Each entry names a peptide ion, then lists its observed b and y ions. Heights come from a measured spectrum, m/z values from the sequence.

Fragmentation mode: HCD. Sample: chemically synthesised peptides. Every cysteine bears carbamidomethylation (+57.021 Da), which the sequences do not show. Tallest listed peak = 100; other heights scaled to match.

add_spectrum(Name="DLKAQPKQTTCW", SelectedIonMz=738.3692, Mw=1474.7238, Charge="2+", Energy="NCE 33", mz=[365.128, 556.309, 920.429, 428.250, 624.314, 205.097, 1119.525, 357.213, 455.261, 1111.611, 229.118, 466.175, 680.856, 823.377, 695.282, 1010.563, 781.457, 909.515, 636.324, 1048.488, 567.223, 1247.620, 653.362, 1271.641, 505.785, 460.718], intensity=[100, 88, 79, 69, 27, 20, 18, 15, 12, 11, 11, 10, 9, 8, 8, 6, 6, 6, 5, 5, 4, 3, 3, 3, 1, 1], annotation=["y2", "b5", "y7", "b4", "y10++", "y1", "y9", "b3", "b8++", "b10", "b2", "y3", "y11++", "y6", "y5", "b9", "b7", "b8", "b11++", "y8", "y4", "y10", "b6", "b11", "b9++", "y7++"])

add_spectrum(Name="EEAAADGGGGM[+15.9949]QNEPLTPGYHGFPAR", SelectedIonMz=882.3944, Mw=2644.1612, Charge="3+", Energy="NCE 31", mz=[1001.495, 501.251, 1312.680, 259.092, 656.844, 684.358, 330.130, 1102.543, 343.209, 547.299, 551.775, 175.119, 1087.490, 401.167, 1029.976, 1441.722, 1215.627, 490.277, 972.955, 904.442], intensity=[100, 56, 50, 25, 25, 22, 20, 20, 20, 20, 15, 14, 13, 11, 8, 8, 6, 5, 5, 5], annotation=["y9", "y9++", "y12", "b2", "y12++", "y6", "b3", "y10", "y3", "y5", "y10++", "y1", "y21++", "b4", "y20++", "y13", "y11", "y4", "y18++", "y8"])

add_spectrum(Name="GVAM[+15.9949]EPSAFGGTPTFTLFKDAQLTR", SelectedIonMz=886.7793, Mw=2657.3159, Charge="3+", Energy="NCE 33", mz=[588.346, 1537.837, 978.537, 228.134, 703.373, 175.119, 831.468, 769.422, 1192.668, 375.170, 1078.063, 950.502, 876.968, 1091.621, 157.097, 848.457, 1339.737, 1029.536, 517.309, 601.265, 986.020, 276.167], intensity=[100, 99, 72, 71, 56, 55, 53, 49, 40, 32, 30, 29, 29, 27, 25, 18, 17, 16, 15, 14, 13, 12], annotation=["y5", "y13", "y8", "b3", "y6", "y1", "y7", "y13++", "y10", "b4", "y20++", "y17++", "y16++", "y9", "b2", "y15++", "y11", "y19++", "y4", "b6", "y18++", "y2"])

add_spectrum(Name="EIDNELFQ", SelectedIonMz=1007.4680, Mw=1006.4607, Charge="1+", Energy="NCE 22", mz=[601.246, 714.330, 861.399, 472.204, 294.145, 407.229, 650.314, 536.271, 765.341, 147.076, 358.161, 243.134, 878.425], intensity=[100, 89, 56, 31, 15, 13, 8, 7, 7, 6, 2, 2, 1], annotation=["b5", "b6", "b7", "b4", "y2", "y3", "y5", "y4", "y6", "y1", "b3", "b2", "y7"])

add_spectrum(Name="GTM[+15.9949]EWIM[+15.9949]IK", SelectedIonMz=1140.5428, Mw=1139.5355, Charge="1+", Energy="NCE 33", mz=[407.232, 621.234, 520.316, 435.154, 734.318, 706.396, 881.353, 260.197, 306.112, 147.113, 835.438], intensity=[100, 58, 51, 48, 35, 19, 17, 16, 15, 9, 8], annotation=["y3", "b5", "y4", "b4", "b6", "y5", "b7", "y2", "b3", "y1", "y6"])

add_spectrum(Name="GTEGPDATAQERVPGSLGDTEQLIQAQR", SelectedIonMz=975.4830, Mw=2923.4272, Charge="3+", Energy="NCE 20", mz=[806.918, 1149.096, 1312.613, 502.273, 1098.572, 1290.654, 615.357, 1258.639, 856.500, 1319.165, 656.810, 374.215, 1063.053, 728.441, 833.905, 1184.614, 934.503, 1155.546, 999.024, 1612.829, 1034.974, 1086.590, 1212.088, 628.257, 985.543, 345.140, 1276.117, 919.929, 175.119, 303.178, 159.076, 729.305, 557.220, 777.363, 800.342, 862.416, 1201.617, 1371.723, 705.336, 1242.128, 1311.636, 686.365, 1383.686, 928.401, 629.823, 607.276, 1375.665, 733.847, 1057.443, 1666.803, 288.119], intensity=[100, 50, 43, 39, 38, 35, 27, 26, 24, 23, 22, 22, 20, 20, 19, 19, 18, 18, 17, 15, 15, 14, 13, 13, 12, 11, 11, 11, 10, 10, 9, 9, 8, 7, 6, 6, 6, 5, 5, 5, 4, 4, 4, 4, 3, 3, 3, 3, 3, 3, 3], annotation=["y15++", "y21++", "b13", "y4", "y20++", "y24++", "y5", "y11", "y7", "y25++", "b13++", "y3", "y19++", "y6", "b17++", "y22++", "y17++", "b23++", "y18++", "y15", "b21++", "y9", "b24++", "b7", "y8", "b4", "b25++", "b19++", "y1", "y2", "b2", "b8", "b6", "b16++", "b9", "b18++", "y10", "y12", "b14++", "y23++", "b26++", "y12++", "y26++", "b10", "y11++", "b12++", "b27++", "b15++", "b11", "b17", "b3"])

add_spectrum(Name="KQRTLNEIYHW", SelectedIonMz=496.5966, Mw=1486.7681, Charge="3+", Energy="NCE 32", mz=[205.097, 342.156, 680.344, 435.743, 492.285, 616.315, 505.219, 642.346, 983.563, 870.479, 573.817, 1146.627, 487.740, 371.222], intensity=[100, 69, 55, 46, 31, 25, 24, 21, 21, 20, 18, 13, 13, 12], annotation=["y1", "y2", "y10++", "b7++", "b8++", "y9++", "y3", "b10++", "b8", "b7", "b9++", "b9", "y7++", "b6++"])

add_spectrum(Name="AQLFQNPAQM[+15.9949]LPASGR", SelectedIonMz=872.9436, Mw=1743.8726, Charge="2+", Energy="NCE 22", mz=[487.262, 1043.530, 1157.573, 1258.625, 773.396, 702.357, 716.854, 313.187, 588.314, 1285.632, 600.346, 460.255, 747.382, 875.440, 200.103, 232.140, 1145.541, 319.172, 998.505, 643.320, 1432.700, 870.447, 946.477, 1426.715, 1513.747, 799.410, 175.119, 390.210, 1545.784, 579.290, 837.425, 522.269], intensity=[100, 85, 48, 42, 40, 40, 23, 23, 21, 21, 19, 17, 17, 15, 14, 13, 13, 12, 9, 9, 8, 8, 5, 5, 4, 4, 4, 3, 3, 3, 1, 1], annotation=["y5", "y10", "y11", "b11", "y14++", "b6", "y13++", "b3", "b5", "y12", "y6", "b4", "y7", "y8", "b2", "y2", "b10", "y3", "b9", "y12++", "y13", "b8", "y9", "b13", "b14", "b7", "y1", "y4", "y14", "y11++", "y15++", "y10++"])

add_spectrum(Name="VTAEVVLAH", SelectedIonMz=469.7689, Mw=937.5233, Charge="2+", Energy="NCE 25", mz=[738.414, 201.123, 839.462, 667.377, 538.335, 439.266, 340.198, 156.077, 227.114, 401.203, 420.235, 500.271, 369.711, 272.160, 599.340, 334.192, 269.671], intensity=[100, 47, 34, 30, 28, 23, 14, 12, 12, 12, 11, 4, 3, 2, 1, 1, 1], annotation=["y7", "b2", "y8", "y6", "y5", "y4", "y3", "y1", "y2", "b4", "y8++", "b5", "y7++", "b3", "b6", "y6++", "y5++"])

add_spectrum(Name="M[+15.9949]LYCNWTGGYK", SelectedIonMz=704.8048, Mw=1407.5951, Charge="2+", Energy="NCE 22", mz=[1148.483, 261.127, 985.420, 424.190, 825.389, 525.267, 574.745, 711.346, 147.113, 1261.567, 367.198, 584.221, 884.343, 698.264, 310.176, 493.213, 631.287, 1099.434], intensity=[100, 76, 67, 38, 24, 23, 20, 16, 10, 7, 6, 6, 5, 4, 4, 3, 2, 2], annotation=["y9", "b2", "y8", "b3", "y7", "y5", "y9++", "y6", "y1", "y10", "y3", "b4", "b6", "b5", "y2", "y8++", "y10++", "b9"])

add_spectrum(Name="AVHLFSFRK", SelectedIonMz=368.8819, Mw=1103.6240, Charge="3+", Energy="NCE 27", mz=[467.767, 684.383, 537.314, 171.113, 147.113, 797.467, 308.172, 399.237, 517.301, 450.282, 269.161, 421.256, 303.214, 342.695], intensity=[100, 52, 43, 40, 40, 32, 24, 22, 21, 15, 12, 12, 8, 8], annotation=["y7++", "y5", "y4", "b2", "y1", "y6", "b3", "y6++", "y8++", "y3", "y4++", "b4", "y2", "y5++"])

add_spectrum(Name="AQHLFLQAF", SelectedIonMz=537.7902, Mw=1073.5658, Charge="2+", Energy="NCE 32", mz=[166.086, 597.314, 710.398, 237.123, 450.246, 337.162, 838.457, 909.494, 355.703, 419.732, 200.103, 299.161, 455.251], intensity=[100, 58, 49, 45, 38, 31, 30, 16, 11, 7, 5, 3, 2], annotation=["y1", "b5", "b6", "y2", "b4", "b3", "b7", "b8", "b6++", "b7++", "b2", "b5++", "b8++"])

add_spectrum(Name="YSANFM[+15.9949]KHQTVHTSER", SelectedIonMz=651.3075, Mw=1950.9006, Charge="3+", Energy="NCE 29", mz=[851.410, 894.926, 629.300, 815.891, 829.416, 758.870, 251.103, 685.336, 547.771, 562.253, 492.241, 957.475, 315.154, 728.369, 175.119, 1094.534, 479.241, 611.818, 391.194, 662.311, 858.381, 436.183, 730.841, 612.777, 889.402, 364.688], intensity=[100, 87, 79, 70, 47, 44, 43, 33, 32, 31, 31, 29, 29, 27, 24, 20, 14, 13, 10, 9, 8, 7, 7, 7, 7, 7], annotation=["y14++", "y15++", "y5", "y13++", "y7", "y12++", "b2", "y11++", "y9++", "b9++", "y4", "y8", "y5++", "y6", "y1", "y9", "y8++", "y10++", "y3", "b11++", "b7", "b4", "b12++", "b10++", "b15++", "y6++"])

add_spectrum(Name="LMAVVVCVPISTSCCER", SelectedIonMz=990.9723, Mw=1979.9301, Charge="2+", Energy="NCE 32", mz=[1109.471, 1368.570, 1467.639, 316.169, 1208.540, 415.237, 245.132, 1566.707, 514.306, 899.335, 175.119, 773.405], intensity=[100, 47, 29, 28, 23, 23, 19, 18, 15, 10, 7, 4], annotation=["y9", "y11", "y12", "b3", "y10", "b4", "b2", "y13", "b5", "y7", "y1", "b7"])